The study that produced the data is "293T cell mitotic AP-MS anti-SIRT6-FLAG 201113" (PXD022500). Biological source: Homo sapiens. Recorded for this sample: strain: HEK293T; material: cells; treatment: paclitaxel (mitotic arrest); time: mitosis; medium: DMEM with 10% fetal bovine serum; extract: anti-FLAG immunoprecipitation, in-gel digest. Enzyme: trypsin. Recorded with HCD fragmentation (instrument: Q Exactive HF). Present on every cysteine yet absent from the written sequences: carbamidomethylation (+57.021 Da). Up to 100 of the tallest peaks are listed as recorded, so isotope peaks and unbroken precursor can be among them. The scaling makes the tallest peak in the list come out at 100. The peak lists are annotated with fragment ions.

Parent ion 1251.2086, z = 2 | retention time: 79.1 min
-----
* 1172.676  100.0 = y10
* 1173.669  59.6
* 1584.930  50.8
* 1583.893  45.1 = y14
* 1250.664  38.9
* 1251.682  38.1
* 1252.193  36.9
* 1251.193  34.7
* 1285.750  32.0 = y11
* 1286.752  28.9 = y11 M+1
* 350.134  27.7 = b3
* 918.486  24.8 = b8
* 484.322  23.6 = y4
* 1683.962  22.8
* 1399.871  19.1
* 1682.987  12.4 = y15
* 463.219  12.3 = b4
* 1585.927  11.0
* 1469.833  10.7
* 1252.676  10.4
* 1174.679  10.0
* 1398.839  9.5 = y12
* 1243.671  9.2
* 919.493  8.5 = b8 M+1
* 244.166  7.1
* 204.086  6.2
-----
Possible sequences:
  AYDLLDKVNALLPTETFIPVIR	probable, 90%
Chemical formula: C117H189N27O33
Calculated monoisotopic mass: 2500.3941 Da
Share of listed intensity explained: 47%
Source protein: HEAT repeat-containing protein 1 (HEATR1, Q9H583)
Protein positions: 1584-1605
Protein's organism: Homo sapiens
Precursor neutral mass: 2500.403 Da